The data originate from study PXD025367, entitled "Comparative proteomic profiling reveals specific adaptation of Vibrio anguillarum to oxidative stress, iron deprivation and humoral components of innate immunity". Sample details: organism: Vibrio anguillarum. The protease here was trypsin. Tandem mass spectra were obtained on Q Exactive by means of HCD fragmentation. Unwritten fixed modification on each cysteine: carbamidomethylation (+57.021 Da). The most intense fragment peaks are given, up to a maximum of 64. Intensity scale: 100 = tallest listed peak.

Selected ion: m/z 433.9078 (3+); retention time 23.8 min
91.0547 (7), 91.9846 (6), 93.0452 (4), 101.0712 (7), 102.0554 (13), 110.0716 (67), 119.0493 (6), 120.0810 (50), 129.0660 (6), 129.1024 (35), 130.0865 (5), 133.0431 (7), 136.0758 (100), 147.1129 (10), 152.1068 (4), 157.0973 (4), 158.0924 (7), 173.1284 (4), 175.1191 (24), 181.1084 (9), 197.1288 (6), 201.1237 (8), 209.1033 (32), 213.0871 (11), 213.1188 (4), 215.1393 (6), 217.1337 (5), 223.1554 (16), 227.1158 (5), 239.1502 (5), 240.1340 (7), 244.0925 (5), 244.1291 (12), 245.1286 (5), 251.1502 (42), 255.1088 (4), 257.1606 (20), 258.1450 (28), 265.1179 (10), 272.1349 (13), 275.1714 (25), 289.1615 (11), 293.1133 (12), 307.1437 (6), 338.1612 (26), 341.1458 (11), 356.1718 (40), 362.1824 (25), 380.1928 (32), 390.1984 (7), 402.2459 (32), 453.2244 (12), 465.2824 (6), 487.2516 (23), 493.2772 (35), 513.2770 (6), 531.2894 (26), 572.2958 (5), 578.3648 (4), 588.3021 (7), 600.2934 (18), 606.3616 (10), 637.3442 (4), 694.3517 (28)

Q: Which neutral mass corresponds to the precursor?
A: 1298.702 Da; that is (m/z − 1.00728) times 3.

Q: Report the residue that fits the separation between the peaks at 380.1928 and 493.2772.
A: The peaks are 113.0844 apart, matching leucine or isoleucine (L/I) with residue mass 113.0841.

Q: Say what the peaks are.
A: 175.12 [y1 +R] | 289.16 [y2 +N] | 402.25 [y3 +I] | 531.29 [y4 +E] | 694.35 [y5 +Y] | 251.15 [b2 +HL] | 380.19 [b3 +E] | 493.28 [b4 +I] | 606.36 [b5 +I] | 158.09 [y1-NH3] | 272.13 [y2-NH3] | 513.28 [y4-H2O] | 362.18 [b3-H2O] | 223.16 [a2] | 465.28 [a4] | 578.36 [a5] | 265.12 [YE-CO internal] | 293.11 [YE internal] | 102.06 [immonium E] | 110.07 [immonium H] | 136.08 [immonium Y]

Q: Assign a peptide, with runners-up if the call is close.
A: HLEIIYEINR
Probability correct: 0.99

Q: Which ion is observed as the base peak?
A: The ion immonium Y gives the peak at m/z 136.0758; it corresponds to the immonium ion of tyrosine.

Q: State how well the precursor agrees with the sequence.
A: theoretical_mz=433.9067; error=+2.5 ppm.

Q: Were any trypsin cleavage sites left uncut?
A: Zero.